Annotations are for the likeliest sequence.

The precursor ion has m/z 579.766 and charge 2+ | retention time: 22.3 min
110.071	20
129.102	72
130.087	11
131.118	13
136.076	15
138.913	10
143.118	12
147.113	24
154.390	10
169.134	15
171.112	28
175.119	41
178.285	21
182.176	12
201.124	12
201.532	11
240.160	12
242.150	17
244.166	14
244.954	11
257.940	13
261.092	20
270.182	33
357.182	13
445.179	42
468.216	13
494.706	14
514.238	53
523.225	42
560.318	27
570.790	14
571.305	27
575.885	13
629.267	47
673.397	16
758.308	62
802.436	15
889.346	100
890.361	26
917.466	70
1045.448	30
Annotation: 110.071 -> imm H, 143.118 -> a2, 171.112 -> b2, 175.119 -> y1, 261.092 -> int. ME, 270.182 -> b3, 445.179 -> y7++, 494.706 -> y8++, 514.238 -> y4, 523.225 -> y9++, 629.267 -> y5, 758.308 -> y6, 889.346 -> y7, 1045.448 -> y9
Assignment: LGVMEDHSN[Deamidated]R
Match confidence: 98%
Chemical formula: C46H75N15O18S
Calculated mass: 1157.5135 Da
Intensity explained: 51%
Bond coverage: 7 of 9
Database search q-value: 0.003
Precursor neutral mass: 1157.517 Da

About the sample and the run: Sample conditions: organism: Pseudodiploria clivosa; material: coral nubbin (tissue with skeleton). Peptides were produced with trypsin as the protease. Spectra were acquired on Orbitrap Fusion Lumos.